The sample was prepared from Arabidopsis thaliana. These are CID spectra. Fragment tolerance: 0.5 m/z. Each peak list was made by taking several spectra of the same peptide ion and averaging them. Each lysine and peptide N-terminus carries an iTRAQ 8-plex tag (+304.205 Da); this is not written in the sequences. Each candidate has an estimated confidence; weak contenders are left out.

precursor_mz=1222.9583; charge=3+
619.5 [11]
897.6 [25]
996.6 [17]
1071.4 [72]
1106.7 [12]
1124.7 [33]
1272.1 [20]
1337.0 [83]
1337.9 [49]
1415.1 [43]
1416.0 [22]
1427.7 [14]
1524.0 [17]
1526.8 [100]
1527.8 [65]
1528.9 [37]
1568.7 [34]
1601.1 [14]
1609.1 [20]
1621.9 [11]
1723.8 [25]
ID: NDLGMSNYPMVPGHEVVGEVLEVGSDVSK
Match confidence: probable
Modified residues: only the fixed ones
Calculated monoisotopic mass: 3665.8531 Da
Bond coverage: 7 of 28
Taxon: Arabidopsis thaliana
Assigned peaks:
m/z 1071.4: y(18)++
m/z 1106.7: y(8)-H2O
m/z 1124.7: y(8)
m/z 1272.1: b(21)++
m/z 1337.0: b(22)++
m/z 1415.1: b(24)++
m/z 1427.7: b(10)
m/z 1526.8: b(11)
m/z 1527.8: b(11) isotope
m/z 1609.1: b(28)++
m/z 1621.9: y(13)